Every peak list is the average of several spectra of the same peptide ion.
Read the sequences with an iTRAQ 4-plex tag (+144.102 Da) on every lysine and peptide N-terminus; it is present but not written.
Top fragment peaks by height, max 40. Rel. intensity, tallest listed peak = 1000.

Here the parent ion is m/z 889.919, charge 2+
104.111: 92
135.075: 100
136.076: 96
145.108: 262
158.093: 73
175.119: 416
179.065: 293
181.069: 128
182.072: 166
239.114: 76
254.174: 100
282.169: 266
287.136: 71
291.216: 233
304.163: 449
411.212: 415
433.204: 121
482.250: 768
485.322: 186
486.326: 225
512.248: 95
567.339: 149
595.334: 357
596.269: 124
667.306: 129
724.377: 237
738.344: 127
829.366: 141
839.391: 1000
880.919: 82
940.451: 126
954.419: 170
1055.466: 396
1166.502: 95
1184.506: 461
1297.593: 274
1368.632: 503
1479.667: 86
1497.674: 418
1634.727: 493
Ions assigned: 175.119 (y1), 304.163 (y2), 433.204 (y3), 596.269 (y4), 667.306 (y5), 738.344 (y6), 839.391 (y7), 954.419 (y8), 1055.466 (y9), 1184.506 (y10), 1297.593 (y11), 1368.632 (y12), 1497.674 (y13), 282.169 (b1), 411.212 (b2), 482.250 (b3), 595.334 (b4), 724.377 (b5), 940.451 (b7), 158.093 (y1-NH3), 287.136 (y2-NH3), 1166.502 (y10-H2O), 1479.667 (y13-H2O), 512.248 (b8-H2O(2+)), 254.174 (a1), 567.339 (a4), 880.919 (p-H2O(2+)), 136.076 (imm Y), 145.108 (whole tag)
Peptide call: HEAIETDTAAYEER
Est. probability: 99%
Molecular formula: C72[13C]3H115N20[15N]O29; Calculated mass: 1777.8241 Da

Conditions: Species of origin: Plasmodium falciparum. The method of fragmentation was HCD.